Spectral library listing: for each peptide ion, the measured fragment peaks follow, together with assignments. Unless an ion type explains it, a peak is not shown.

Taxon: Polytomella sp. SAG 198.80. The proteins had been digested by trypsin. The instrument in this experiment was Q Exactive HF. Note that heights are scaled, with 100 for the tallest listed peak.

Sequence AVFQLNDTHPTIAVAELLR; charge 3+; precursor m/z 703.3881
120.081 3 immonium F
143.118 2 a(2)+
171.112 1 b(2)+
276.133 2 int(FQ)
530.331 1 y(4)+
553.272 1 b(10)-H2O++
601.362 6 y(5)+
601.853 1 y(11)-NH3++
610.362 1 y(11)++
700.431 3 y(6)+
771.470 7 y(7)+
775.417 4 y(14)++
823.447 1 y(15)-NH3++
831.958 14 y(15)++
884.550 5 y(8)+
887.473 9 y(16)-NH3++
969.522 7 y(17)++
985.609 6 y(9)+
1064.637 4 y(10)-H2O+
1082.655 100 y(10)+
1219.698 8 y(11)+
Probability: 0.99

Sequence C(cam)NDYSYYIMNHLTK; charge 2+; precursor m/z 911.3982
133.043 6 a(1)+
136.075 7 immonium Y
258.054 7 b(2)-NH3+
275.079 19 b(2)+
365.189 7 int(NHL)
373.080 20 b(3)-NH3+
383.146 9 int(MNH)
390.106 68 b(3)+
414.165 6 int(YSY)
496.231 19 int(IMNH)
498.301 23 y(4)+
525.176 8 a(4)+
553.170 6 b(4)+
612.340 20 y(5)+
726.357 8 y(6)-NH3+
743.381 55 y(6)+
856.474 42 y(7)+
1002.487 11 y(8)-NH3+
1019.528 71 y(8)+
1182.579 61 y(9)+
1252.593 55 y(10)-NH3+
1269.618 100 y(10)+
Probability: 0.99

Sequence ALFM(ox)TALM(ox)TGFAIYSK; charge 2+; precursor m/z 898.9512
120.081 32 immonium F
129.102 12 y(1)-H2O+
136.076 9 immonium Y
147.113 10 y(1)+
234.144 21 y(2)+
249.090 9 int(M(ox)T)
276.132 8 int(GFA)
295.110 15 int(FM(ox))
332.196 17 b(3)+
397.207 92 y(3)+
435.225 8 y(8)-NH3++
510.286 36 y(4)+
581.327 37 y(5)+
746.397 24 b(7)-H2O+
785.413 47 y(7)+
886.462 67 y(8)+
969.503 48 y(9)-CH4SO+
1033.509 60 y(9)+
1146.580 85 y(10)+
1217.614 62 y(11)+
1318.648 100 y(12)+
Probability: 0.99

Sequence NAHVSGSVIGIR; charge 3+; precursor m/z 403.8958
110.072 7 immonium H
143.118 10 int(IG-CO)
158.092 7 a(2)+
171.113 5 int(IG)
175.119 32 y(1)+
237.135 6 int(HV)
271.177 4 y(2)-NH3+
288.203 63 y(2)+
305.135 10 b(3)-H2O+
323.147 29 b(3)+
328.198 6 y(3)-NH3+
342.217 4 y(7)-H2O++
345.224 99 y(3)+
394.217 8 a(4)+
422.213 31 b(4)+
441.285 5 y(4)-NH3+
458.308 100 y(4)+
509.248 7 b(5)+
557.380 8 y(5)+
566.268 15 b(6)+
625.301 10 a(7)+
635.290 63 b(7)-H2O+
653.295 42 b(7)+
734.358 24 b(8)-H2O+
752.367 10 b(8)+
Probability: 0.99